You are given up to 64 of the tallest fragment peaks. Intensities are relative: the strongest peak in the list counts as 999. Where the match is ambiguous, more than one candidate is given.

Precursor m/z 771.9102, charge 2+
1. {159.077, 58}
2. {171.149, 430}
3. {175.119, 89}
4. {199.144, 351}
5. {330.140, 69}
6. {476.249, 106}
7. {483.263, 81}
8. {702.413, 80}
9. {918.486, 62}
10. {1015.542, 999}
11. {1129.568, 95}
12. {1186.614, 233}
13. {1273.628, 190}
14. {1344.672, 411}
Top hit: VVASGNPSELITAER
Certainty: 0.99
Mods: none | Molecular formula: C65H111N19O24 | Precursor mass error: +0.6 ppm | Bonds covered: 9 of 14 | Residues the ladder does not order: S8-E9, T12-E14
Peak assignments: 159.077 [int AS]; 171.149 [a2]; 175.119 [y1]; 199.144 [b2]; 330.140 [int ASGN]; 476.249 [y4]; 702.413 [y6]; 918.486 [y8]; 1015.542 [y9]; 1129.568 [y10]; 1186.614 [y11]; 1273.628 [y12]; 1344.672 [y13]

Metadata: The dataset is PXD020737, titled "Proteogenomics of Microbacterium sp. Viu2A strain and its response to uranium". The origin of the sample is Microbacterium sp. The sample: strain: Viu2A. Digestion protease: trypsin. Instrument: Q Exactive HF.